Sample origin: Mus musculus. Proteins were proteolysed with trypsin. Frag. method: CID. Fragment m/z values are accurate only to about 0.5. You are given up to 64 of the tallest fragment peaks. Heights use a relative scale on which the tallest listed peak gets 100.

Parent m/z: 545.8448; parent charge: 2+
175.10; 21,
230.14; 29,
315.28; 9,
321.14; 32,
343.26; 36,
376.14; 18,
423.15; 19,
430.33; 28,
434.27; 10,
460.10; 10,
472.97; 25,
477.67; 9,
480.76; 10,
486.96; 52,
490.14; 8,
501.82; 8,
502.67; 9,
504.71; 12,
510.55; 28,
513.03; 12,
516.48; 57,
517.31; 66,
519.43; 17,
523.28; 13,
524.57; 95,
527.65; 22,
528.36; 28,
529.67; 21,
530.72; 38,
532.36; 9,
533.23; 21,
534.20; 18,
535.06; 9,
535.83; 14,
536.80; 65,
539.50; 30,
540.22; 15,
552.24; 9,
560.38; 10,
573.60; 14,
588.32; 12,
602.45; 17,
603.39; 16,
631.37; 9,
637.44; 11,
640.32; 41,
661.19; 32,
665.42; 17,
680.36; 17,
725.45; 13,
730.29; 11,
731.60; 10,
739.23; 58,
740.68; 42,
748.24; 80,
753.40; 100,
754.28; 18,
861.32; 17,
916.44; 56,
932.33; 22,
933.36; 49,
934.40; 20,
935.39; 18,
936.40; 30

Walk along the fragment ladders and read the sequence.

Given a precursor m/z of 545.8448 and a charge of 2+, the neutral mass equals 1089.675 Da.

Stepping through the y ions from the C-terminus, beginning from water plus a proton (19.018):
y1 175.10: +156.08 = R
y(n) 661.19: +486.09 = perhaps E + K(+229.16) (order unknown)
y(n) 748.24: +87.05 = S
From the end of the y ladder to the whole peptide (MH+): 342.44 = L/I with the terminal +229.16

Here is the b series, read from the N-terminus and starting from a proton (1.007):
b1 343.26: +342.25 = L/I with the terminal +229.16
b2 430.33: +87.07 = S
b4 640.32: +209.99 = perhaps L/I + P (order unknown)
b5 753.40: +113.08 = L/I
b6 916.44: +163.04 = Y
From the final b ion to the whole peptide (MH+ minus water): 156.23 = R

That gives (tmt)-LS[209.99 Da]LYR; these steps do not settle the rest. Mass does not tell L from I, so L stands for either.

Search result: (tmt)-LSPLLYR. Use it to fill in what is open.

- PL: calculated 210.137, observed 209.99
Its calculated mass is 1089.675 Da, and the precursor gives 1089.675.

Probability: 98%
Fragment matches: 175.10 is y1 | 661.19 is y5 | 748.24 is y6 | 343.26 is b1 | 430.33 is b2 | 640.32 is b4 | 753.40 is b5 | 916.44 is b6 | 730.29 is y6-H2O | 315.28 is a1 | 536.80 is precursor-H2O(2+) | 754.28 is b5 M+1